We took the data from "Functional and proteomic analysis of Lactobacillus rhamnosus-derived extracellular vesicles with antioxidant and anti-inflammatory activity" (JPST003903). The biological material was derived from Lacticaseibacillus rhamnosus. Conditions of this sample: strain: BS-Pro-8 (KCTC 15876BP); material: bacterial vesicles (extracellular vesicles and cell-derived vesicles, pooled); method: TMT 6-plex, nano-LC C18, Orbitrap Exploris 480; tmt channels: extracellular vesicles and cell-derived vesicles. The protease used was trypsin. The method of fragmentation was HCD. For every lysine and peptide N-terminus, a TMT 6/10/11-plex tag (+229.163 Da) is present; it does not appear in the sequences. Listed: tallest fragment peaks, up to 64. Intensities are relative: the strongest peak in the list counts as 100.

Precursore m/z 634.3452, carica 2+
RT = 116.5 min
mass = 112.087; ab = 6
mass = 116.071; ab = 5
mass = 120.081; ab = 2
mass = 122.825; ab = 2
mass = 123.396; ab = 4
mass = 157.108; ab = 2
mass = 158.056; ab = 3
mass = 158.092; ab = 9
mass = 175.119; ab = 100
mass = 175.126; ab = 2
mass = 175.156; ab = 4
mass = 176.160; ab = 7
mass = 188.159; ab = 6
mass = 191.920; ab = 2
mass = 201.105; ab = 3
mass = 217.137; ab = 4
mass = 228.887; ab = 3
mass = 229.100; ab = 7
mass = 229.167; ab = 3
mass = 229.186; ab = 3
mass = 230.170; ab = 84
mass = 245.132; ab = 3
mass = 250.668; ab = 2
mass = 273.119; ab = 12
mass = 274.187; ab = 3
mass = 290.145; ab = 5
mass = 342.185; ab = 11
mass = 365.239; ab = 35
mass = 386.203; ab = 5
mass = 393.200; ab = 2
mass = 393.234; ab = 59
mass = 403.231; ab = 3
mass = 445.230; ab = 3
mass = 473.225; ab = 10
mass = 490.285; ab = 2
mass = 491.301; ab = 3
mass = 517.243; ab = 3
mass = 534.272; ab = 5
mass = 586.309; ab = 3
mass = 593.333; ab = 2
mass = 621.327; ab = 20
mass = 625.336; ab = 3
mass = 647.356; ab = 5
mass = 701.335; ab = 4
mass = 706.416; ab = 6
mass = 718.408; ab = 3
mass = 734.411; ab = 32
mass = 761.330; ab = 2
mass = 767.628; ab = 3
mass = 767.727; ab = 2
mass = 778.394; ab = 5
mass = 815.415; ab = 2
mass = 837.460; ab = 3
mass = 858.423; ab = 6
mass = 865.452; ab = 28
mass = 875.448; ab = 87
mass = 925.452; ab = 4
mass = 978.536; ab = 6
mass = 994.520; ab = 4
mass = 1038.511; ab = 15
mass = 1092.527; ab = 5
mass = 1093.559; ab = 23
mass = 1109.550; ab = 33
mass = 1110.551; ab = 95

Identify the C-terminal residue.
Arginine, i.e. R.

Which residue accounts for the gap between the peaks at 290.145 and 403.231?
The gap comes to 113.086. The residue that fits is leucine or isoleucine (L/I), residue mass 113.084.

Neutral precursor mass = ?
1266.676 Da, found by subtracting 1.00728 from the m/z and multiplying the difference by 2.

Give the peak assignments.
y1 175.119
y2 290.145
y3 403.231
y4 534.272
y5 647.356
y6 778.394
y7 875.448
b1 393.234
b2 490.285
b3 621.327
b4 734.411
b5 865.452
b6 978.536
b7 1093.559
y1-H2O 157.108
y1-NH3 158.092
y2-NH3 273.119
y3-NH3 386.203
y4-NH3 517.243
y7-NH3 858.423
a1 365.239
a3 593.333
a4 706.416
a5 837.460
parent-H2O^2 625.336
internal PM-CO 201.105
internal ML-CO 217.137
internal PM 229.100
internal ML 245.132
internal PML 342.185
internal PMLM 473.225
internal PMLMI 586.309
internal PMLMID 701.335
immonium R-NH3 112.087
tag ion 230.170

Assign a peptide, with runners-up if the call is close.
YPMLMIDR, probability 99%

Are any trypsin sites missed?
No missed sites.

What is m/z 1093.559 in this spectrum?
The peak at m/z 1093.559 is the ion b7, which here means the first 7 residues (YPMLMID), charge 1+.

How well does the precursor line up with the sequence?
The calculated m/z equals 634.3406; accordingly, the error equals +7.2 ppm.